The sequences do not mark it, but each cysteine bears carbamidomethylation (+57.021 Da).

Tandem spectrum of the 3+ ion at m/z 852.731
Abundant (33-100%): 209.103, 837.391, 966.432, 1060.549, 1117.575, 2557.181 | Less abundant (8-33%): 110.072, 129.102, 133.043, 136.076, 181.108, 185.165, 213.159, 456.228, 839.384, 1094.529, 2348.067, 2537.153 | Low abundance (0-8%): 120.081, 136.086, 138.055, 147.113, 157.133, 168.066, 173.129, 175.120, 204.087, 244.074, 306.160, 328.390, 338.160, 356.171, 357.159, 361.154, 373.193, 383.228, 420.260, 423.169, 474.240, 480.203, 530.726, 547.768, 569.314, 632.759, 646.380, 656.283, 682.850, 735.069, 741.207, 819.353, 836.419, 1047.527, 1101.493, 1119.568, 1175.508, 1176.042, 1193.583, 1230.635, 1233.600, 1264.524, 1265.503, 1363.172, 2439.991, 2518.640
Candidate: HAFGDQYSATDAVVKEPGTFEMR
Confidence: 99%
PTMs: none
Chemical formula: C112H166N30O37S
Monoisotopic mass: 2555.1751 Da
Bonds covered: 11 of 22
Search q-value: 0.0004
Source protein: Isocitrate dehydrogenase [NADP] (Tb11.03.0230, Q387G0)
Residues: 133-155
Species: Trypanosoma brucei
Precursor neutral mass: 2555.171 Da
Ion assignments:
ion	m/z
immonium H	110.07
immonium F	120.08
immonium Y	136.08
y1	175.12
a2	181.11
b2	209.10
y2	306.16
b3-H2O	338.16
b3	356.17
b9-H2O 2+	480.20
b10-H2O 2+	530.73
y9 2+	547.77
b12 2+	632.76
b6	656.28
b7	819.35
y7	837.39
y8	966.43
y9	1094.53
y10	1193.58
b12	1264.52
y21	2348.07

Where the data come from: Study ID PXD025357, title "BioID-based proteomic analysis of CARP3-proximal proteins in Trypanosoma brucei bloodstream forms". Sample organism: Trypanosoma brucei. Experimental condition: material: cells; time: bloodstream form. The digestion used trypsin. The measurements were made on Q Exactive. Peaks come from MaxQuant's processed lists, in which most multiply charged fragments are given as 1+.